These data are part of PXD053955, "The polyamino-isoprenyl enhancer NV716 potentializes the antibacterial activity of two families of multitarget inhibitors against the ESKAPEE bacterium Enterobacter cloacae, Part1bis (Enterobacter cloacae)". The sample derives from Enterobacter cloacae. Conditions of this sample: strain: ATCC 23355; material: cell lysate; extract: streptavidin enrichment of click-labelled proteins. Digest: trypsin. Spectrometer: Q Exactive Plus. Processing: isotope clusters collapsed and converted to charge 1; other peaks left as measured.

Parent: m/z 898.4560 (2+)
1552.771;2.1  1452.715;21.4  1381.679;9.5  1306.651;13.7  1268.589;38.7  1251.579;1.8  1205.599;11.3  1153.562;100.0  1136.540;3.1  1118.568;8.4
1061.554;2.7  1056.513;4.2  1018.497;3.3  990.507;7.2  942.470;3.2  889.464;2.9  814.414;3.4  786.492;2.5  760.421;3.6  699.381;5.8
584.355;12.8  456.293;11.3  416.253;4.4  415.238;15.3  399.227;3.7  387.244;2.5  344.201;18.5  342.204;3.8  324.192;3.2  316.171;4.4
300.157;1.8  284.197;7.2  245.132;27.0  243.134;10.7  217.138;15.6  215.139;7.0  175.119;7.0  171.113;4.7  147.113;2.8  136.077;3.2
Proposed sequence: MLVAIDPNQDDQPALR - 0.99
Elemental formula: C76H126N22O26S; Calculated monoisotopic mass: 1794.8934 Da; Precursor error: +2.2 ppm; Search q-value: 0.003; Observed mass: 1794.897 Da; Cleavage: one end was not made by the enzyme
Peak assignments: 175.119 is y1, 456.293 is y4, 584.355 is y5, 699.381 is y6, 814.414 is y7, 942.470 is y8, 1056.513 is y9, 1153.562 is y10, 1268.589 is y11, 1381.679 is y12, 1452.715 is y13, 245.132 is b2, 344.201 is b3, 415.238 is b4, 1136.540 is y10-NH3, 217.138 is a2, 387.244 is a4, 171.113 is int. VA, 284.197 is int. LVA, 300.157 is int. AID, 399.227 is int. VAID